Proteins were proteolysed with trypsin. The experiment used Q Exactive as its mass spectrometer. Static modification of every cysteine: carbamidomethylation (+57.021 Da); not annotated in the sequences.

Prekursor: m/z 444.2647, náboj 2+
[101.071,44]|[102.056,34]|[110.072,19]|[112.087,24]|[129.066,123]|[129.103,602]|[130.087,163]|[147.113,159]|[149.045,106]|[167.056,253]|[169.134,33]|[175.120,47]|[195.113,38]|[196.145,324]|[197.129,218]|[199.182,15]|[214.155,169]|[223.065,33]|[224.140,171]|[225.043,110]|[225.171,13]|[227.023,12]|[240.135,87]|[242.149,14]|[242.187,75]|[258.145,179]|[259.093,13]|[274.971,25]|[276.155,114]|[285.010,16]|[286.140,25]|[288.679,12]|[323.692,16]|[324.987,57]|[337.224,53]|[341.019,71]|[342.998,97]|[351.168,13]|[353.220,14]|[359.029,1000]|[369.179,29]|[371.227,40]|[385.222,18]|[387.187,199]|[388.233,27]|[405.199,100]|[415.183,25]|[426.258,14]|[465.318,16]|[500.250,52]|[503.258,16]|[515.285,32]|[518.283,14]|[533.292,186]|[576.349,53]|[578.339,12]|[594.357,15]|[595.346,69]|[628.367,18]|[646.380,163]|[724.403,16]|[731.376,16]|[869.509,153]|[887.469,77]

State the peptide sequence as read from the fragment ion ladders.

Neutral mass 886.515 Da (precursor m/z 444.2647, 2+).

Start at 19.018 (water plus a proton) and follow the y series from the C-terminus:
y1 147.113: +128.095 = K
y2 276.155: +129.042 = E
y3 405.199: +129.044 = E
y4 533.292: +128.093 = K
y5 646.380: +113.088 = L/I
Last y ion to whole peptide (MH+): 241.14 = a gap that may be L/I + Q (this step gives no order)

From these steps alone: (241.14 Da)LKEEK. Any L could be I.

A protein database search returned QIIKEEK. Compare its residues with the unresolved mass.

241.14 Da is QI, whose residues add up to 241.143.
The whole peptide comes to 886.512 Da, against 886.515 measured.

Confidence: 99%
Identified fragments:
ion	m/z
a1	101.071
immonium E	102.056
y1-H2O	129.103
y1-NH3	130.087
y1	147.113
a2	214.155
b2-H2O	224.140
b2	242.149
y2-H2O	258.145
y2	276.155
y5 2+	323.692
b3-H2O	337.224
y6-H2O 2+	371.227
y3-H2O	387.187
y3	405.199
b4-H2O	465.318
y4-H2O	515.285
y4	533.292
b5-H2O	594.357
b5-NH3	595.346
y5-H2O	628.367
y5	646.380